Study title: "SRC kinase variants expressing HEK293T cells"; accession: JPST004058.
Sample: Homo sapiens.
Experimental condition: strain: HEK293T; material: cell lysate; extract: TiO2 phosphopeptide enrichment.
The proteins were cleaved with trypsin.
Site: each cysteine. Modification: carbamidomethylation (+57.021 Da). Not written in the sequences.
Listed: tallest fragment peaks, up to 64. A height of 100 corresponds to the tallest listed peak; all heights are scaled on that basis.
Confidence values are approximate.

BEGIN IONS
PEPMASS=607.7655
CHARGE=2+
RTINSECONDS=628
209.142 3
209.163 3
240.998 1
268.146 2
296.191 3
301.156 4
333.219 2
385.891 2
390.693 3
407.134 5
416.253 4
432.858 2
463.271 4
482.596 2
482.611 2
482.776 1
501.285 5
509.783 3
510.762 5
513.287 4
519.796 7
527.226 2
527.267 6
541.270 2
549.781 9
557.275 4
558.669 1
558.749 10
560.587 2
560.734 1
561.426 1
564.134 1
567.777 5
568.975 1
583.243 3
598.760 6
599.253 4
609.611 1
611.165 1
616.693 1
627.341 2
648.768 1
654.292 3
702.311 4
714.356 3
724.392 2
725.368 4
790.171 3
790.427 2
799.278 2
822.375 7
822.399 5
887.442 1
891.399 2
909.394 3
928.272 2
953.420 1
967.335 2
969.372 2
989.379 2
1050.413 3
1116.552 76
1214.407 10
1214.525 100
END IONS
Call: KPS[Phospho]PAAS[Phospho]PATK
Confidence: probable
Calculated mass: 1213.5145 Da; Matched intensity: 39%; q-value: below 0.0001; Protein match: MICAL-like protein 1 (MICALL1, Q8N3F8); Location: 638-648; Species: Homo sapiens
Fragment assignments: [(1214.525, "prec"), (822.375, "y8"), (598.760, "prec-H2O++"), (416.253, "y4"), (599.253, "prec-NH3++"), (463.271, "b5-H3PO4"), (583.243, "y5"), (1050.413, "b10-H2O"), (654.292, "y6"), (627.341, "y7-H3PO4"), (891.399, "y9-H3PO4"), (799.278, "b7"), (724.392, "y8-H3PO4"), (989.379, "y9")]